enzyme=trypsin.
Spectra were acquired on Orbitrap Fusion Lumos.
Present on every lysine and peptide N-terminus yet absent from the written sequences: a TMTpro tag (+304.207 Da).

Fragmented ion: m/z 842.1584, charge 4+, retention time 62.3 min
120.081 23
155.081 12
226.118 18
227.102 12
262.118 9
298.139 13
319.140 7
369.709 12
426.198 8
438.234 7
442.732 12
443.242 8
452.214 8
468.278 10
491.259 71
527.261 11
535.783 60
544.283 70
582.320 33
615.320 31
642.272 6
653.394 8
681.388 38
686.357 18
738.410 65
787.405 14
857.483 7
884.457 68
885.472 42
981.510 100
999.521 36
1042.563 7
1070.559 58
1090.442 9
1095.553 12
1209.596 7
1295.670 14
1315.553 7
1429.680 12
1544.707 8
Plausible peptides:
- YNVGFNAPGAPEAGATN[+0.9840]GYNNPPTAAPGNTR - fairly confident, 95%
Molecular formula: C140[13C]7H218N40[15N]2O49
Precursor mass error: +0.3 ppm
Explained intensity: 89%
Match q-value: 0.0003
Protein: Fimbrial protein pilA (pilA, Q6MNG6)
Protein positions: 85-115
Measured neutral mass: 3364.604 Da
Stretches of unproven order: P8-A10, P11-T16, G18-Y19, P27-R31
Annotated peaks: [(120.081, "Imm-F"), (155.081, "internal PG"), (226.118, "internal APG"), (227.102, "internal PE"), (262.118, "internal FN"), (298.139, "internal APE"), (319.140, "internal GFN"), (426.198, "internal PEAGA"), (438.234, "internal PPTAA"), (442.732, "y9^2+"), (452.214, "internal PGAPE"), (468.278, "b1"), (491.259, "y10^2+"), (527.261, "y5-NH3"), (544.283, "y5"), (582.320, "b2"), (615.320, "y6"), (653.394, "a3"), (681.388, "b3"), (686.357, "y7"), (738.410, "b4"), (787.405, "y8"), (857.483, "a5"), (884.457, "y9"), (885.472, "b5"), (981.510, "y10"), (999.521, "b6"), (1042.563, "a7"), (1070.559, "b7"), (1095.553, "y11"), (1209.596, "y12"), (1295.670, "b10"), (1429.680, "y14"), (1544.707, "y15")]